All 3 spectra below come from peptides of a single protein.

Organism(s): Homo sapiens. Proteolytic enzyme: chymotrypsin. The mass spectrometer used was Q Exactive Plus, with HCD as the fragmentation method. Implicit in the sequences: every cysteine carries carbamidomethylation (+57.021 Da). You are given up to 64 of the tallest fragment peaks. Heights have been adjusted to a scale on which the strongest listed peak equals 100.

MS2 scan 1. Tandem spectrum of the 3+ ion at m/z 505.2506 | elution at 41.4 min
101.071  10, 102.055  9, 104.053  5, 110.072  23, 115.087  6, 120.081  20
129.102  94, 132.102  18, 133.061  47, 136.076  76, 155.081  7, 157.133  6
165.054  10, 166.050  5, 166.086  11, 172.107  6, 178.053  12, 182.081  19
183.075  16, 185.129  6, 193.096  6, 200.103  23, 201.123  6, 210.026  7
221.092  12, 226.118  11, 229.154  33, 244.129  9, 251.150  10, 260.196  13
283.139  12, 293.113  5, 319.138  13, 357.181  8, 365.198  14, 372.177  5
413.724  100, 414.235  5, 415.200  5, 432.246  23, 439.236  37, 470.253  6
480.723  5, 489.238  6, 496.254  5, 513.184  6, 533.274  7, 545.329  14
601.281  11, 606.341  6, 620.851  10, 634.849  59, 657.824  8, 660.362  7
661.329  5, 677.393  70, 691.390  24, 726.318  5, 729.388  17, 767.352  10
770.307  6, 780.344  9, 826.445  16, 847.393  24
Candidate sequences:
  AQIHEM(+15.99)QDLGDKL (secure, 99%)
Marked peaks: 132.102 (y1); 260.196 (y2); 432.246 (y4); 545.329 (y5); 660.362 (y6); 601.281 (y10++); 657.824 (y11++); 200.103 (b2); 726.318 (b6); 414.235 (y4-H2O); 183.075 (b2-NH3); 172.107 (a2); 101.071 (Q immonium); 102.055 (E immonium); 104.053 (M immonium); 110.072 (H immonium)

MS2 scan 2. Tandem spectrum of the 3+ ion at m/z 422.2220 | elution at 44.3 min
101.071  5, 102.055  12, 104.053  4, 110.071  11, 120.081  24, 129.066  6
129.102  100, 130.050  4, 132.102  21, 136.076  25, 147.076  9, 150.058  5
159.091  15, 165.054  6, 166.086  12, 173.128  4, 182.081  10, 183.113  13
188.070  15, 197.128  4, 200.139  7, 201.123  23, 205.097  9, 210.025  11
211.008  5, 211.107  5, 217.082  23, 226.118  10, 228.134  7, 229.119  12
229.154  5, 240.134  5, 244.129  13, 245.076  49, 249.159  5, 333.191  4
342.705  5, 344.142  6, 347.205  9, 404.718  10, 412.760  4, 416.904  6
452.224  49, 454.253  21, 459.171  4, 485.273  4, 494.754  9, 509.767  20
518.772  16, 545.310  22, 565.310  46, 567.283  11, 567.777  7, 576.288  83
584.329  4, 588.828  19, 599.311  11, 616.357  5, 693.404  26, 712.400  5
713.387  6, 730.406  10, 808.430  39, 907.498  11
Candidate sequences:
  IDEVDKIGRGY (secure, 99%)
Marked peaks: 182.081 (y1); 452.224 (y4); 565.310 (y5); 693.404 (y6); 347.205 (y6++); 808.430 (y7); 404.718 (y7++); 907.498 (y8); 454.253 (y8++); 518.772 (y9++); 576.288 (y10++); 229.119 (b2); 509.767 (y9-H2O++); 567.283 (y10-H2O++); 567.777 (y10-NH3++); 211.107 (b2-H2O); 201.123 (a2); 217.082 (DE-CO internal); 244.129 (DK internal); 245.076 (DE internal); 344.142 (DEV internal); 459.171 (DEVD internal); 102.055 (E immonium); 136.076 (Y immonium)

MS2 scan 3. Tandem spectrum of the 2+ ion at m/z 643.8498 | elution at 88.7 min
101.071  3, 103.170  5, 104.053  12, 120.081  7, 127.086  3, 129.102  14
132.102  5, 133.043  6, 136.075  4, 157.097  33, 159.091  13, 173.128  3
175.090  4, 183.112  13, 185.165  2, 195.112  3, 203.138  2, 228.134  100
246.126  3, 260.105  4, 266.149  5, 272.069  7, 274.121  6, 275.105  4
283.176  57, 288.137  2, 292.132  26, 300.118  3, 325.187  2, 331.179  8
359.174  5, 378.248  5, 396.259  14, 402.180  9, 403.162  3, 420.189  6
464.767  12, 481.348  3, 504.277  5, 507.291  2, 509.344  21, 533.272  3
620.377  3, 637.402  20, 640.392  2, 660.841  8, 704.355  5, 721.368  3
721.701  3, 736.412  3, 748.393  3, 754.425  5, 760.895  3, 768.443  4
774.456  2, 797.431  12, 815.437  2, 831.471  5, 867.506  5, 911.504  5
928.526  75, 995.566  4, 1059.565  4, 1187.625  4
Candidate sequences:
  VGAMPGKIIQCL (secure, 99%)
Marked peaks: 132.102 (y1); 292.132 (y2); 420.189 (y3); 533.272 (y4); 774.456 (y6); 831.471 (y7); 928.526 (y8); 464.767 (y8++); 1059.565 (y9); 1187.625 (y11); 157.097 (b2); 228.134 (b3); 359.174 (b4); 754.425 (b8); 867.506 (b9); 995.566 (b10); 274.121 (y2-H2O); 402.180 (y3-H2O); 403.162 (y3-NH3); 911.504 (y8-NH3); 736.412 (b8-H2O); 129.102 (a2); 331.179 (a4); 260.105 (GAM internal); 283.176 (PGK internal); 396.259 (PGKI internal); 509.344 (PGKII internal); 637.402 (PGKIIQ internal); 101.071 (Q immonium); 104.053 (M immonium); 133.043 (C(cam) immonium)

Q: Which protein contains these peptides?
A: Lon protease homolog, mitochondrial (LONP1, P36776).

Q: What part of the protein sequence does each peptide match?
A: AQIHEMQDLGDKL (192-204), VGAMPGKIIQCL (566-577), IDEVDKIGRGY (589-599).

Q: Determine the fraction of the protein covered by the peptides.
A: Covered residues: 36/959 (4%).